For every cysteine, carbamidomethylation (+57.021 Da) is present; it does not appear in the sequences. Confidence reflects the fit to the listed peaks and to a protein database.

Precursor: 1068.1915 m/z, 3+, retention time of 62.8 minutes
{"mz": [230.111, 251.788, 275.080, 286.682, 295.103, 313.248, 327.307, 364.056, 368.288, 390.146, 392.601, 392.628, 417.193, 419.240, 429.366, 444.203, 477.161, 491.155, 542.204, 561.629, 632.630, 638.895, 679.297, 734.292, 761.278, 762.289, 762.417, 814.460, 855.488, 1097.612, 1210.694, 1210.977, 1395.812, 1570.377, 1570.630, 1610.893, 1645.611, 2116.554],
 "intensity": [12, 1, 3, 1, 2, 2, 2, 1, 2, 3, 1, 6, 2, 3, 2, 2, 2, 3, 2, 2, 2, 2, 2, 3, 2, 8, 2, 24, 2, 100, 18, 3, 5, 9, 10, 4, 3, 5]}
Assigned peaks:
| m/z | ion |
|---|---|
| 230.111 | b2 |
| 275.080 | internal CN |
| 390.146 | b3 |
| 419.240 | y3 |
| 491.155 | internal CNTD |
| 814.460 | y7 |
| 1097.612 | y10 |
| 1210.694 | y11 |
| 1395.812 | y13 |
| 1610.893 | y15 |
Sequence: TQCNTDLCNGLTVDNTGKIPSVPIANPFR
Conf.: fairly confident
Mods: only the fixed ones
Share of listed intensity explained: 68%
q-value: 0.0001
Measured neutral mass: 3201.553 Da
Residues the ladder does not order: T1-Q2, N4-D14, N15-T16, G17-K18, P20-V22, P23-N26, P27-R29

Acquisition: The sample under study is from Schistosoma mansoni. Recorded for this sample: material: esophageal fragment; time: adult, 45 days after mouse infection. Digestion of the proteins employed trypsin.